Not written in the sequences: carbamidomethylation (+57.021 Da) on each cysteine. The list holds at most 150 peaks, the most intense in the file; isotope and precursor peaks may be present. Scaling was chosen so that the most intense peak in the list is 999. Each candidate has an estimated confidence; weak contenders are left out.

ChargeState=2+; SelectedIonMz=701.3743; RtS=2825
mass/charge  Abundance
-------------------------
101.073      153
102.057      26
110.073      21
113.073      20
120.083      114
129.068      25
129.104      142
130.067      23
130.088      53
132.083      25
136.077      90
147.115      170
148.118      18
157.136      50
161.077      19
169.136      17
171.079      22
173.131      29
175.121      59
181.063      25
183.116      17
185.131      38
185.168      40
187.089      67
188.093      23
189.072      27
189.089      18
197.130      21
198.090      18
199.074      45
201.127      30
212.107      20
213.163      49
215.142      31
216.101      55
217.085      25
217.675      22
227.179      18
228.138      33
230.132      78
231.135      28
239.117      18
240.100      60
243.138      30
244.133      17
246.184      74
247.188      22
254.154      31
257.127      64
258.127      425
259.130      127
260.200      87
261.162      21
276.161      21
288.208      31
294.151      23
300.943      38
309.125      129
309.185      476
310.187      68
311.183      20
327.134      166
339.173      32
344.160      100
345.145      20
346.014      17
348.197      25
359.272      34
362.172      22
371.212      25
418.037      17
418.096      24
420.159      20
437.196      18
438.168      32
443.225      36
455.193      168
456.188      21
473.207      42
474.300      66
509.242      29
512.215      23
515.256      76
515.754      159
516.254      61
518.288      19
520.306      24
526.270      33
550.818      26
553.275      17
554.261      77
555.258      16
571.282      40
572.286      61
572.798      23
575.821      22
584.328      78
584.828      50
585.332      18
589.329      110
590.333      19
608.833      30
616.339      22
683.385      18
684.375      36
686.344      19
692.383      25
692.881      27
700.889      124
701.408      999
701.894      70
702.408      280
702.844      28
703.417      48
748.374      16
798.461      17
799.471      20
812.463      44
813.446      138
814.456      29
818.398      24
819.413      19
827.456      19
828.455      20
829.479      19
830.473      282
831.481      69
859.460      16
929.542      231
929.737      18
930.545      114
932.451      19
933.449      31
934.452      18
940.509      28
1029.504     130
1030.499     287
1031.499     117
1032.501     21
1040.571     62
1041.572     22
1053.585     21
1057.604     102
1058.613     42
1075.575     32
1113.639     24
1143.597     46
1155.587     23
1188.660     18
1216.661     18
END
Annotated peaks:
y1: 147.115
y2: 260.200
y3: 359.272
y4: 474.300
y5: 589.329
y7: 830.473
y8: 929.542
y9: 1057.604
b2: 217.085
b3: 345.145
b4: 473.207
y1-18: 129.104
y1-17: 130.088
y7-18: 812.463
y7-17: 813.446
y9-17: 1040.571
y10-18^2+: 584.328
b2-18: 199.074
b3-18: 327.134
b4-18: 455.193
b5-18: 554.261
a1: 102.057
a2: 189.089
int. SQQ: 344.160
imm. Q: 101.073
y1 iso1: 148.118
y10-18^2+ iso1: 584.828
y10-18^2+ iso2: 585.332
y5 iso1: 590.333
y7-17 iso1: 814.456
y7 iso1: 831.481
y8 iso1: 930.545
y9-17 iso1: 1041.572
y9 iso1: 1058.613
Interpretation: ESQQVQLDDVLK
Chance of being right: 0.99
Lower-ranked matches: none found
Formula: C59H100N16O23
Monoisotopic mass: 1400.7147 Da
Precursor mass error: +13.8 ppm
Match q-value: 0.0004
Source protein: Exodeoxyribonuclease 7 large subunit (xseA, A0AAW9K1D2)
Observed mass: 1400.734 Da
Residues whose order the peaks leave open: E1-S2, Q6-L7

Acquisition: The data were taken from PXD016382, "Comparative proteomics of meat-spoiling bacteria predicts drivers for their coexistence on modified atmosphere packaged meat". Conditions of this sample: material: bacterial cells; medium: meat simulation medium; time: exponential growth phase. Protease used: trypsin. Run on Q Exactive HF-X, fragmented with HCD.